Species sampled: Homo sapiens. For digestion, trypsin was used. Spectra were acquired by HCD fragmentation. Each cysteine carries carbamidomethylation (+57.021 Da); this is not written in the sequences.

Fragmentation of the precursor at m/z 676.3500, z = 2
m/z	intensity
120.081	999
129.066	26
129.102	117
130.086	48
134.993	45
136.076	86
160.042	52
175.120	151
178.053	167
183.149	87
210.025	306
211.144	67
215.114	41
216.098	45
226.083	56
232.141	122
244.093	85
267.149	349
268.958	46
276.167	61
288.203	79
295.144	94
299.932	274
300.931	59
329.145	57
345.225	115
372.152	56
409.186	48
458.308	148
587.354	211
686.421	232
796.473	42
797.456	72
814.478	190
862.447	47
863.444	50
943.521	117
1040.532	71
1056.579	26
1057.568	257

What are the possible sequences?
FFNQ(deam)QVEILGR (90%)

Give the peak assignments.
175.120 y1, 232.141 y2, 345.225 y3, 458.308 y4, 587.354 y5, 686.421 y6, 814.478 y7, 943.521 y8, 1057.568 y9, 295.144 b2, 409.186 b3, 215.114 y2-17, 796.473 y7-18, 797.456 y7-17, 1040.532 y9-17, 267.149 a2, 216.098 internal NQ(deam)-28, 244.093 internal NQ(deam), 372.152 internal NQ(deam)Q, 120.081 imm F

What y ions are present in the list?
y1, y2, y3, y4, y5, y6, y7, y8 and y9.

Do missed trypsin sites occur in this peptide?
None present.